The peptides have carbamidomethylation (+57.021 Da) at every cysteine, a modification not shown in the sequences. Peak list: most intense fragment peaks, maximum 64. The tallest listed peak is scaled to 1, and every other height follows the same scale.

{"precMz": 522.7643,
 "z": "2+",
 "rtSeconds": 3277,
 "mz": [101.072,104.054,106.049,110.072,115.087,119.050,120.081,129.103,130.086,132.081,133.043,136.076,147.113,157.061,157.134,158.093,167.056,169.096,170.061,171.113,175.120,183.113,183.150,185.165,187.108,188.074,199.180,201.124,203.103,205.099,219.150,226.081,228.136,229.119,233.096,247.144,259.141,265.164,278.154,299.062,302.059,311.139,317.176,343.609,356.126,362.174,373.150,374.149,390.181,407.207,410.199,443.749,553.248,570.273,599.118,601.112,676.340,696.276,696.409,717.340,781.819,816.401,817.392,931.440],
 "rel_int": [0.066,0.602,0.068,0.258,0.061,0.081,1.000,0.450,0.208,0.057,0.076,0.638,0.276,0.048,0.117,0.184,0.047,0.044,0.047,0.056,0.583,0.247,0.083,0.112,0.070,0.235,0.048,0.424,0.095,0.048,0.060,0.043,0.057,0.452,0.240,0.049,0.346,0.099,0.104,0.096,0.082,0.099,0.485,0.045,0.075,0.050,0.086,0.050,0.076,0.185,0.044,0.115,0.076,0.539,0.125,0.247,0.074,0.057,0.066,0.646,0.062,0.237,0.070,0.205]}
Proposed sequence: LDVFYMTR (near certain)
Modifications: none
Calculated monoisotopic mass: 1043.5110 Da
Precursor error: +2.9 ppm
From protein: Aspartate carbamoyltransferase (pyrB, A0AA87TH95)
Neutral mass: 1043.514 Da
Residues whose order the peaks leave open: M6-T7
Fragment annotation: y1 175.120; y3 407.207; y4 570.273; y5 717.340; y6 816.401; y7 931.440; b2 229.119; y1-NH3 158.093; y2-NH3 259.141; y3-NH3 390.181; y4-NH3 553.248; a2 201.124; MT-CO internal 205.099; VF-CO internal 219.150; MT internal 233.096; VF internal 247.144; FY internal 311.139; DVF internal 362.174; imm M 104.054; imm F 120.081; imm Y 136.076

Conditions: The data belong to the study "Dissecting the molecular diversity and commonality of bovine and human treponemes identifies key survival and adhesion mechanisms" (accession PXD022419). Recorded for this sample: material: cell pellet. Digested with trypsin. Mass spectrometer: Q Exactive.